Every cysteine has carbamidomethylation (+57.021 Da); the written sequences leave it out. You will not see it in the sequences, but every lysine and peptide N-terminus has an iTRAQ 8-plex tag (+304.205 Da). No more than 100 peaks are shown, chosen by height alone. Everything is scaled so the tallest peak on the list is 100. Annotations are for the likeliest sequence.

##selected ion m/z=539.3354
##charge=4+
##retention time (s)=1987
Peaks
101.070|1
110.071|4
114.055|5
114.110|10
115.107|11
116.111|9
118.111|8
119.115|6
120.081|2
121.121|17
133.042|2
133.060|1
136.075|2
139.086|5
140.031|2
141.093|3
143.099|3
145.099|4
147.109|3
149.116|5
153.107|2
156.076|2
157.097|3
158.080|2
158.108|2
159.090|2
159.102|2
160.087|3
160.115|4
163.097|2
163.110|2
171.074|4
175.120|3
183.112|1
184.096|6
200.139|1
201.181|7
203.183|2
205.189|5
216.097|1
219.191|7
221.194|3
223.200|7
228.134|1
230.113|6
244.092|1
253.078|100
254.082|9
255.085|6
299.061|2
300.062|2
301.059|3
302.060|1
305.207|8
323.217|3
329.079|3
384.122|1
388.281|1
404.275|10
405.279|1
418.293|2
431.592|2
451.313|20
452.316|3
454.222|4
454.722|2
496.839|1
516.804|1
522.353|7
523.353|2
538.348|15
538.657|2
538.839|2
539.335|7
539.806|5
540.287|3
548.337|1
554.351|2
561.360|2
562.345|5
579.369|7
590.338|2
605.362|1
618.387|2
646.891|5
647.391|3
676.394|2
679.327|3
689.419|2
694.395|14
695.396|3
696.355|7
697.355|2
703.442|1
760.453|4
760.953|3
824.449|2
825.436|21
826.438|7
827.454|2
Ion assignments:
451.313: y1
522.353: y2
404.275: b1
496.839: b4^2+
554.351: b5^2+
618.387: b6^2+
646.891: b7^2+
703.442: b8^2+
760.453: b9^2+
539.335: precursor^4+
101.070: imm(Q)
114.110: reporter
115.107: reporter
116.111: reporter
118.111: reporter
119.115: reporter
121.121: reporter
405.279: b1 13C
452.316: y1 13C
523.353: y2 13C
647.391: b7^2+ 13C
760.953: b9^2+ 13C
Peptide matches:
1. VVGKDQGLNLAK, 90%
Formula: C75[13C]21H168N25[15N]3O26; Mass error: -8.1 ppm; Matched intensity: 26%

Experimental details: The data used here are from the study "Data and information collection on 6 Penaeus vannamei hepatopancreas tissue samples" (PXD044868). Origin (species): Penaeus vannamei. Sample conditions: material: hepatopancreas; treatment: white spot syndrome virus infection; time: 12 h post infection. Enzymatic digestion was performed using trypsin. Analysis was carried out on Q Exactive HF.